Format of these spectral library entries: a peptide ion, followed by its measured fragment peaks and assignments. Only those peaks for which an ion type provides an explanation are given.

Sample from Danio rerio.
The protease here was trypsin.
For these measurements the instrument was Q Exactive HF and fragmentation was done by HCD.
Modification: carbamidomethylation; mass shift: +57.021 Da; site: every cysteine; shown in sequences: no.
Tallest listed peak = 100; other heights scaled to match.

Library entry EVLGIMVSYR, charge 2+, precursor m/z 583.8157
175.119	10	y1
201.124	75	a2
211.107	11	b2-H2O
229.119	37	b2
324.192	21	b3-H2O
381.214	21	b4-H2O
399.225	11	b4
425.214	25	y3
524.284	34	y4
655.324	100	y5
768.408	23	y6
825.428	93	y7
938.512	65	y8
ID confidence: 99%

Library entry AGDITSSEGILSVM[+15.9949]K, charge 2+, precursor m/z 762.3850
147.113	12	y1
201.123	19	int(LS)
244.093	98	b3
294.147	37	y2
329.183	61	a4
357.176	23	b4
393.217	13	y3
416.250	22	y4-CH4SO
440.214	18	b5-H2O
458.224	18	b5
480.249	58	y4
529.331	14	y5-CH4SO
593.333	32	y5
699.436	20	y7-CH4SO
753.371	18	parent-H2O^2
892.480	19	y8
915.513	13	y9-CH4SO
979.510	35	y9
1002.539	26	y10-CH4SO
1066.546	84	y10
1103.591	24	y11-CH4SO
1167.586	100	y11
ID confidence: 99%

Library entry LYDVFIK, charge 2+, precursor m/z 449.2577
147.113	15	y1
215.103	12	int(DV)
249.160	77	a2
260.197	34	y2
277.155	10	b2
279.097	11	int(YD)
362.171	53	int(DVF)
378.166	13	int(YDV)
407.266	22	y3
506.333	34	y4
525.233	18	int(YDVF)
621.359	100	y5
784.423	68	y6
ID confidence: 99%